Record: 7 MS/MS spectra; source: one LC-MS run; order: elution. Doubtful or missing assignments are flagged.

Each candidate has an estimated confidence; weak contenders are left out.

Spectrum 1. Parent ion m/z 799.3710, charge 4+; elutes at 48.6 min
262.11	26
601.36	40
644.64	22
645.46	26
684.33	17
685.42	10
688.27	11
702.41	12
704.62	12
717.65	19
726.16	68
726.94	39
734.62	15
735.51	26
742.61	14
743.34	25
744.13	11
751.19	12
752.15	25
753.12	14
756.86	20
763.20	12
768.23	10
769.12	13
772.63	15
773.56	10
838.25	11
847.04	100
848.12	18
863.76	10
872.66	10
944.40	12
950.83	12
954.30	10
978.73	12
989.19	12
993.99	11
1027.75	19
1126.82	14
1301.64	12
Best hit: SKLEN[Deamidated]ENQSDNNQIQYSPSTHSLTTN[Deamidated]SR
Assignment confidence: low, 45%
Lower-ranked matches: SKLENEN[Deamidated]QSDNNQIQYSPSTHSLTTN[Deamidated]SR, very low, 10%; SKLENENQSDNNQIQYSPSTHSLTTN[Deamidated]SR selected as M+1, very low, 10%; SKLENENQSDN[Deamidated]NQIQYSPSTHSLTTN[Deamidated]SR, very low, 5%; anything else, very low, 30%
Precursor neutral mass: 3193.455 Da
Fragment annotation, assuming the first:
262.11	26	y2
601.36	40	y11 2+
644.64	22	none
645.46	26	none
684.33	17	b6-H2O
685.42	10	b6-H2O 13C
688.27	11	b12 2+
702.41	12	b6
704.62	12	none
717.65	19	none
726.16	68	y13 2+
726.94	39	none
734.62	15	none
735.51	26	none
742.61	14	none
743.34	25	none
744.13	11	none
751.19	12	y20 3+
752.15	25	b13 2+
753.12	14	none
756.86	20	none
763.20	12	none
768.23	10	none
769.12	13	none
772.63	15	none
773.56	10	none
838.25	11	none
847.04	100	y15 2+
848.12	18	none
863.76	10	none
872.66	10	b15 2+
944.40	12	b8
950.83	12	none
954.30	10	b16 2+
978.73	12	b26 3+
989.19	12	none
993.99	11	y26 3+
1027.75	19	none
1126.82	14	none
1301.64	12	none

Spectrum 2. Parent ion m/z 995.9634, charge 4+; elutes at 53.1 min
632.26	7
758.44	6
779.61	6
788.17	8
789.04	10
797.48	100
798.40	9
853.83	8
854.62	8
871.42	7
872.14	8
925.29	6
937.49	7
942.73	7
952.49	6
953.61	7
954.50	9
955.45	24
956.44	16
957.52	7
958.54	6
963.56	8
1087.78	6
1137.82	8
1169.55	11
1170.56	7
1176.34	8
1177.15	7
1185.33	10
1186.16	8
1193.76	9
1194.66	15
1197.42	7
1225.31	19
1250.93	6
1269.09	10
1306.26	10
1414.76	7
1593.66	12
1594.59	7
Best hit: GQSQSQQTQPVSTSSPQTSQNSLPN[Deamidated]STSSSNSVLENEK selected as M+1
Assignment confidence: very low, 20%
Lower-ranked matches: GQSQSQQTQPVSTSSPQTSQN[Deamidated]SLPN[Deamidated]STSSSNSVLENEK, very low, 10%; GQSQSQQTQPVSTSSPQ[Deamidated]TSQNSLPN[Deamidated]STSSSNSVLENEK, very low, 5%; GQSQSQQTQPVSTSSPQTSQ[Deamidated]NSLPN[Deamidated]STSSSNSVLENEK, very low, 5%; anything else, low, 60%
Precursor neutral mass: 3979.824 Da (M+1 peak)
Fragment annotation, assuming the first:
632.26	7	y5
758.44	6	none
779.61	6	none
788.17	8	none
789.04	10	none
797.48	100	y15 2+
798.40	9	none
853.83	8	y16 2+
854.62	8	none
871.42	7	none
872.14	8	none
925.29	6	none
937.49	7	none
942.73	7	none
952.49	6	none
953.61	7	none
954.50	9	y18 2+
955.45	24	b9-H2O
956.44	16	b9-H2O 13C
957.52	7	none
958.54	6	none
963.56	8	none
1087.78	6	none
1137.82	8	b22 2+
1169.55	11	b11
1170.56	7	b11 13C
1176.34	8	none
1177.15	7	none
1185.33	10	b23-H2O 2+
1186.16	8	none
1193.76	9	y11 or b23 2+
1194.66	15	none
1197.42	7	none
1225.31	19	y23 2+
1250.93	6	none
1269.09	10	y24 2+
1306.26	10	none
1414.76	7	none
1593.66	12	y15
1594.59	7	y15 13C

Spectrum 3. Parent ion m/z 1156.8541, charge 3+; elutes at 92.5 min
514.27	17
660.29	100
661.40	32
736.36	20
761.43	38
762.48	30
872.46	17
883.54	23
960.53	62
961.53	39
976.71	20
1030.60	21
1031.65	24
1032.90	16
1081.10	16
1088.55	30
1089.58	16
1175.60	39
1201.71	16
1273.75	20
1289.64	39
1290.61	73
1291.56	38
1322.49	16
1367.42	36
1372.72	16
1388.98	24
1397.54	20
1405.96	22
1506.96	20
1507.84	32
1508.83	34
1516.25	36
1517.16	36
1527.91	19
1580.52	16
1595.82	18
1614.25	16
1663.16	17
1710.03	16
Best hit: FYKPTVFFGNWENEN[Deamidated]SSMNSQAQTPTWEK
Assignment confidence: very low, 35%
Lower-ranked matches: FYKPTVFFGNWEN[Deamidated]ENSSMNSQAQTPTWEK, very low, 25%; FYKPTVFFGNWENENSSMN[Deamidated]SQAQTPTWEK, very low, 20%; FYKPTVFFGN[Deamidated]WENENSSMNSQAQTPTWEK, very low, 10%
Positional isomers that this scan does not fully resolve.
Source protein: Uncharacterized protein (mhp493, Q600G2) | Residues: 1678-1706 | Precursor neutral mass: 3467.540 Da
Fragment annotation, assuming the first:
514.27	17	none
660.29	100	y5
661.40	32	y5 13C
736.36	20	b6
761.43	38	y6
762.48	30	none
872.46	17	y7-NH3
883.54	23	b7
960.53	62	y8
961.53	39	y8 13C
976.71	20	y17 2+
1030.60	21	b8
1031.65	24	none
1032.90	16	none
1081.10	16	none
1088.55	30	y9
1089.58	16	y9 13C
1175.60	39	y10
1201.71	16	b10
1273.75	20	none
1289.64	39	y11
1290.61	73	b22 2+
1291.56	38	none
1322.49	16	none
1367.42	36	y23 2+
1372.72	16	none
1388.98	24	none
1397.54	20	none
1405.96	22	none
1506.96	20	none
1507.84	32	y13
1508.83	34	y13 13C
1516.25	36	none
1517.16	36	none
1527.91	19	none
1580.52	16	none
1595.82	18	none
1614.25	16	none
1663.16	17	none
1710.03	16	none

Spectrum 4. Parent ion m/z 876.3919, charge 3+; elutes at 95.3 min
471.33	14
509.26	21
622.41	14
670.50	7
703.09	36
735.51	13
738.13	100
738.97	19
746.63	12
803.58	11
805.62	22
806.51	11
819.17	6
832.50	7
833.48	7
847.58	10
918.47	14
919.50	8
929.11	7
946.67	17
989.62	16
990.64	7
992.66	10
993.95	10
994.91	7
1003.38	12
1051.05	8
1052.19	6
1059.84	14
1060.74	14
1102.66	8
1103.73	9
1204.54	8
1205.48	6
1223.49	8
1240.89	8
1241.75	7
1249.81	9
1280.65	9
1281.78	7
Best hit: N[Deamidated]SSN[Deamidated]SGGSQNSNSPWEQEIISQFK
Assignment confidence: very low, 15%
Lower-ranked matches: N[Deamidated]SSNSGGSQNSN[Deamidated]SPWEQEIISQFK, very low, 10%; N[Deamidated]SSNSGGSQN[Deamidated]SNSPWEQEIISQFK, very low, 10%; NSSNSGGSQN[Deamidated]SN[Deamidated]SPWEQEIISQFK, very low, 10%; anything else, low, 55%
Positional isomers that this scan does not fully resolve.
Precursor neutral mass: 2626.154 Da
Fragment annotation, assuming the first:
471.33	14	none
509.26	21	y4
622.41	14	y5
670.50	7	none
703.09	36	y11 2+
735.51	13	y6
738.13	100	none
738.97	19	none
746.63	12	y12 2+
803.58	11	y13 2+
805.62	22	none
806.51	11	none
819.17	6	none
832.50	7	none
833.48	7	none
847.58	10	none
918.47	14	none
919.50	8	none
929.11	7	none
946.67	17	none
989.62	16	none
990.64	7	none
992.66	10	y8
993.95	10	none
994.91	7	none
1003.38	12	b19 2+
1051.05	8	b20-H2O 2+
1052.19	6	none
1059.84	14	none
1060.74	14	none
1102.66	8	none
1103.73	9	none
1204.54	8	none
1205.48	6	none
1223.49	8	b13
1240.89	8	none
1241.75	7	none
1249.81	9	none
1280.65	9	none
1281.78	7	none

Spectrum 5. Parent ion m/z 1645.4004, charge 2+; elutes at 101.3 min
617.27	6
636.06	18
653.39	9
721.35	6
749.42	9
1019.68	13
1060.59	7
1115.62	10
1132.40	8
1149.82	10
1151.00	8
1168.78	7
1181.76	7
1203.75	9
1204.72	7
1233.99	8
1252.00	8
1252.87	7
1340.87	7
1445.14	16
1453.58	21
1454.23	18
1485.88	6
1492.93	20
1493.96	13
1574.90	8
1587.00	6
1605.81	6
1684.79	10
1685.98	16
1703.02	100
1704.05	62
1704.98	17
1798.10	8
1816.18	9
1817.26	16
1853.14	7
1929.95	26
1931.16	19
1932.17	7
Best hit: GNVIPENVNVLPINIPIGTQFSHAAGIAYAAK selected as M+1
Assignment confidence: fairly high, 85%
Lower-ranked matches: anything else, very low, 15%
Source protein: Pyruvate dehydrogenase E1 component subunit alpha (pdhA, Q601D7) | Residues: 133-164 | Precursor neutral mass: 3288.786 Da (M+1 peak) | Stretches of unproven order: G1-I4, P5-V8, N9-L11, P12-I13, G18-K32
Fragment annotation:
617.27	6	none
636.06	18	none
653.39	9	none
721.35	6	none
749.42	9	none
1019.68	13	b10-NH3
1060.59	7	none
1115.62	10	none
1132.40	8	none
1149.82	10	b11
1151.00	8	b11 13C
1168.78	7	none
1181.76	7	none
1203.75	9	none
1204.72	7	none
1233.99	8	y24 2+
1252.00	8	none
1252.87	7	none
1340.87	7	none
1445.14	16	none
1453.58	21	y28 2+
1454.23	18	none
1485.88	6	none
1492.93	20	y15
1493.96	13	y15 13C
1574.90	8	none
1587.00	6	b15
1605.81	6	y16
1684.79	10	none
1685.98	16	y17-NH3
1703.02	100	y17
1704.05	62	y17 13C
1704.98	17	none
1798.10	8	y18-H2O
1816.18	9	y18
1817.26	16	none
1853.14	7	none
1929.95	26	y19
1931.16	19	none
1932.17	7	none

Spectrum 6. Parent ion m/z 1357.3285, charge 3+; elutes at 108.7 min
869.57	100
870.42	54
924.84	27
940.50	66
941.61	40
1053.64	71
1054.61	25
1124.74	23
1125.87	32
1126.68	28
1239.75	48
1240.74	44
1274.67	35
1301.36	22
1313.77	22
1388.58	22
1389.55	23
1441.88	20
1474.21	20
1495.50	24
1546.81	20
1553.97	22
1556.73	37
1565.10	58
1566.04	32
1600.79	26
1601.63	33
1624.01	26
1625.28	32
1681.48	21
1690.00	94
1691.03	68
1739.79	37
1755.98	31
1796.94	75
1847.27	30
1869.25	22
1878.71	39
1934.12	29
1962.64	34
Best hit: TIVYNVNC[Carbamidomethyl]DTITEDDRILSSASC[Carbamidomethyl]TTN[Deamidated]ALAPLVNALDK selected as M+1
Assignment confidence: low, 50%
Lower-ranked matches: TIVYN[Deamidated]VNC[Carbamidomethyl]DTITEDDRILSSASC[Carbamidomethyl]TTNALAPLVN[Deamidated]ALDK, very low, 20%; TIVYN[Deamidated]VNC[Carbamidomethyl]DTITEDDRILSSASC[Carbamidomethyl]TTN[Deamidated]ALAPLVNALDK, very low, 5%; anything else, very low, 25%
Precursor neutral mass: 4068.964 Da (M+1 peak)
Fragment annotation, assuming the first:
869.57	100	y8
870.42	54	y8 13C
924.84	27	none
940.50	66	y9
941.61	40	y9 13C
1053.64	71	y10
1054.61	25	y10 13C
1124.74	23	y11
1125.87	32	none
1126.68	28	none
1239.75	48	y12
1240.74	44	y12 13C
1274.67	35	none
1301.36	22	none
1313.77	22	none
1388.58	22	y26 2+
1389.55	23	none
1441.88	20	y14
1474.21	20	none
1495.50	24	none
1546.81	20	none
1553.97	22	none
1556.73	37	none
1565.10	58	b28 2+
1566.04	32	none
1600.79	26	b29 2+
1601.63	33	y15
1624.01	26	none
1625.28	32	none
1681.48	21	y31-H2O 2+
1690.00	94	none
1691.03	68	none
1739.79	37	y32 2+
1755.98	31	none
1796.94	75	y33 2+
1847.27	30	none
1869.25	22	none
1878.71	39	y34 2+
1934.12	29	y19
1962.64	34	none

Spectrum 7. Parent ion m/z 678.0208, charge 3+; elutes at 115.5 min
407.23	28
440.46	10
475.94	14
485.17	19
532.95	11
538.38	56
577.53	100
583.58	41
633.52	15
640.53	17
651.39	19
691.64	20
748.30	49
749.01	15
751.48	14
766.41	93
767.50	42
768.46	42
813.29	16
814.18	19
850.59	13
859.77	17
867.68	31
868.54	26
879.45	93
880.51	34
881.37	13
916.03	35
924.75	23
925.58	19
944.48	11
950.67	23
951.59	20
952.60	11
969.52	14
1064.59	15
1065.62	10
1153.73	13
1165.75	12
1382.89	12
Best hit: IALN[Deamidated]NIGAVTNALDLMMEK
Assignment confidence: low, 55%
Lower-ranked matches: IALNN[Deamidated]IGAVTNALDLMMEK, low, 40%
Positional isomers that this scan does not fully resolve.
Source protein: Pyruvate dehydrogenase (Lipoamide) e1-beta chain (pdhB, Q601D8) | Residues: 7-25 | Precursor neutral mass: 2031.041 Da
Fragment annotation, assuming the first:
407.23	28	y3
440.46	10	y7 2+
475.94	14	y8 2+ or b10-H2O 2+
485.17	19	b10 2+
532.95	11	y9 2+ or b11-H2O 2+
538.38	56	y4
577.53	100	b12 2+
583.58	41	y10 2+
633.52	15	none
640.53	17	b6
651.39	19	y5
691.64	20	b14 2+
748.30	49	b15 2+
749.01	15	none
751.48	14	b8-NH3
766.41	93	y6
767.50	42	y6 13C
768.46	42	none
813.29	16	none
814.18	19	none
850.59	13	none
859.77	17	none
867.68	31	b9 or y16 2+
868.54	26	none
879.45	93	y7
880.51	34	y7 13C
881.37	13	none
916.03	35	none
924.75	23	y17 2+
925.58	19	none
944.48	11	none
950.67	23	y8 or b10-H2O
951.59	20	none
952.60	11	none
969.52	14	none
1064.59	15	y9
1065.62	10	y9 13C
1153.73	13	b12
1165.75	12	y10
1382.89	12	none

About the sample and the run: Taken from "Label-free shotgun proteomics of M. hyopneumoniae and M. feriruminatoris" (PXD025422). Species in the dataset: Mesomycoplasma hyopneumoniae 232 and Mycoplasma feriruminatoris. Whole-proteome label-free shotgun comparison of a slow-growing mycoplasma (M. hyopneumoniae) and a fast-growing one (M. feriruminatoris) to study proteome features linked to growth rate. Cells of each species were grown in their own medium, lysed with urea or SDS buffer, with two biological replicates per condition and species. Sample conditions: strain: 232; material: cells; medium: Hayflick medium without glucose with 0.5% sodium pyruvate; time: 48 h growth. Protease: trypsin. Measured on LTQ Orbitrap Velos (CID). MS2 resolution: low (0.5 m/z tolerance).